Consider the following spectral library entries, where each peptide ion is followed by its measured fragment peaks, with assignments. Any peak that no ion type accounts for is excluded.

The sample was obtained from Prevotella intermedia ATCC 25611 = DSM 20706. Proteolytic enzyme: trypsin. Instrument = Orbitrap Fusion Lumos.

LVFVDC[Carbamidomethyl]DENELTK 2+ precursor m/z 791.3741
120.080 45 immonium F
185.164 62 a(2)
213.159 70 b(2)
219.149 48 int(VF-28)
247.144 15 int(VF)
248.160 13 y(2)
360.228 29 b(3)
604.327 12 y(5)
733.371 19 y(6)
848.399 22 y(7)
1008.427 27 y(8)
1123.454 100 y(9)
1222.523 45 y(10)
1369.592 52 y(11)
How sure: confident, 99%

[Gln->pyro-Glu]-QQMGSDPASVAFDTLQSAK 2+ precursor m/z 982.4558
120.080 34 immonium F
147.112 30 y(1)
240.098 37 b(2)
305.183 24 y(3)
371.137 46 b(3)
391.128 47 int(MGSD)
428.160 41 b(4)
433.239 22 y(4)
630.221 28 b(6)
647.370 26 y(6)
762.399 43 y(7)
909.461 41 y(8)
980.504 91 y(9)
1166.605 48 y(11)
1167.604 55 y(11) 13C
1237.647 25 y(12)
1334.693 73 y(13)
1335.696 100 y(13) 13C
How sure: confident, 99%

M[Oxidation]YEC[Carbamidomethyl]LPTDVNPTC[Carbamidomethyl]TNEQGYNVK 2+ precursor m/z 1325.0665
147.113 11 y(1)
247.107 14 b(2)-64
283.111 45 a(2)
311.106 91 b(2)
314.134 41 int(PTD)
360.224 28 y(3)
376.152 16 b(3)-64
413.203 22 int(PTDV)
440.148 100 b(3)
453.143 12 int(YEC[Carbamidomethyl])
527.246 32 int(PTDVN)
536.184 14 b(4)-64
580.307 31 y(5)
600.179 49 b(4)
649.264 17 b(5)-64
685.269 35 a(5)
691.340 12 y(6)-17
708.369 21 y(6)
713.260 24 b(5)
837.412 17 y(7)
951.444 15 y(8)
1052.498 23 y(9)
How sure: confident, 99%

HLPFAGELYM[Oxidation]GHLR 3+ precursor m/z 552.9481
110.071 24 immonium H
120.080 27 immonium F
136.075 40 immonium Y
223.155 87 a(2)
251.150 100 b(2)
271.176 81 y(2)-17
482.283 44 y(4)
502.229 20 int(PFAGE)
629.315 34 y(5)
703.848 33 y(12)(2+)
728.383 28 y(6)-64
752.372 42 b(7)
792.380 32 y(6)
1091.527 21 y(9)
1098.565 22 y(10)-64
1162.556 25 y(10)
How sure: confident, 99%

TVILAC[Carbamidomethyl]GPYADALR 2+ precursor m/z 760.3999
136.075 47 immonium Y
173.128 44 a(2)
175.119 29 y(1)
199.180 35 int(IL-28)
201.123 67 b(2)
227.175 17 int(IL)
314.207 52 b(3)
359.240 20 y(3)
427.290 10 b(4)
511.738 10 y(9)(2+)
805.418 29 y(7)
862.441 62 y(8)
1005.444 8 y(9)-17
1022.472 79 y(9)
1093.509 100 y(10)
1206.591 62 y(11)
1319.672 18 y(12)
How sure: confident, 99%

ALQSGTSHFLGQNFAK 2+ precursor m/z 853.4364
101.070 58 immonium Q
120.080 23 immonium F
129.102 22 y(1)-18
130.086 16 y(1)-17
147.112 31 y(1)
157.133 66 a(2)
185.128 36 b(2)
218.150 44 y(2)
242.149 48 int(LQ)
313.187 33 b(3)
365.217 45 y(3)
382.210 16 b(4)-18
479.261 40 y(4)
664.341 96 y(6)
688.343 21 y(13)-18(2+)
697.345 53 y(13)(2+)
752.368 24 y(14)-18(2+)
752.863 84 y(14)-17(2+)
761.375 63 y(14)(2+)
777.423 44 y(7)
817.917 31 y(15)(2+)
844.425 37 prec-18(2+)
844.925 59 prec-17(2+)
924.492 72 y(8)
929.446 36 b(9)
1042.531 40 b(10)
1061.548 61 y(9)
1148.578 35 y(10)
1227.610 24 b(12)
1249.624 16 y(11)
1306.650 46 y(12)
1341.650 22 b(13)
1393.684 100 y(13)
1504.722 27 y(14)-17
How sure: confident, 99%